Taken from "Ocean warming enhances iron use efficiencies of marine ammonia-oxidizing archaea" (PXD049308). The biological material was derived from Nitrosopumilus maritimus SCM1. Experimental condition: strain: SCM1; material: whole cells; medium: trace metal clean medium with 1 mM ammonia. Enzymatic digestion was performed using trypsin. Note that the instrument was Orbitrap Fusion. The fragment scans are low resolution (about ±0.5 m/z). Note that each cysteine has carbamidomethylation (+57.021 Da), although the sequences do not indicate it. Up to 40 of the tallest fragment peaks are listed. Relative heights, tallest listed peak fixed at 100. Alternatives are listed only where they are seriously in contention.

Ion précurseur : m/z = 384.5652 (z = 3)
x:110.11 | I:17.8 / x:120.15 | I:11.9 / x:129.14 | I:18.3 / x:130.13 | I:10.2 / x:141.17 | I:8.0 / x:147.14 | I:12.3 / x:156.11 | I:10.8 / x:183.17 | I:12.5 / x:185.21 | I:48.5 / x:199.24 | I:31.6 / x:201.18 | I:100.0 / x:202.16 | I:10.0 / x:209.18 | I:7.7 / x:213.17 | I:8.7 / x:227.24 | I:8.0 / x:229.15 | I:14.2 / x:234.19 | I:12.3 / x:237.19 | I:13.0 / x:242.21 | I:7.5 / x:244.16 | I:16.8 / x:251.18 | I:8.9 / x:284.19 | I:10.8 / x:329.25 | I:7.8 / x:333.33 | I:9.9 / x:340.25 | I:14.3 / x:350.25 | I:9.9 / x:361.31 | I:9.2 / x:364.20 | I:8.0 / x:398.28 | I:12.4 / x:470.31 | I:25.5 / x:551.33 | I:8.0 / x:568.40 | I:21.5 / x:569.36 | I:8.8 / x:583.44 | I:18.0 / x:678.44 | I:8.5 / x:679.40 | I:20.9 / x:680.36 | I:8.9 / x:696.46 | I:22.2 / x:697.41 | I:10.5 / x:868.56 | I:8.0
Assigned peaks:
  147.14 y1
  234.19 y2
  333.33 y3
  470.31 y4
  583.44 y5
  696.46 y6
  868.56 y8
  213.17 b2
  284.19 b3
  129.14 y1-H2O
  678.44 y6-H2O
  679.40 y6-NH3
  551.33 b6-H2O
  185.21 a2
  110.11 imm. H
  680.36 y6-NH3 13C
  697.41 y6 13C
Top candidate: VIAGDIIHVSK, 0.99
Elemental formula: C52H90N14O15
Theoretical neutral mass: 1150.6710 Da
Mass error: +2.4 ppm
Explained intensity: 43%
Cleavages seen: 8 of 10
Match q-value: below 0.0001
Residues the ladder does not order: V1-I2, G4-D5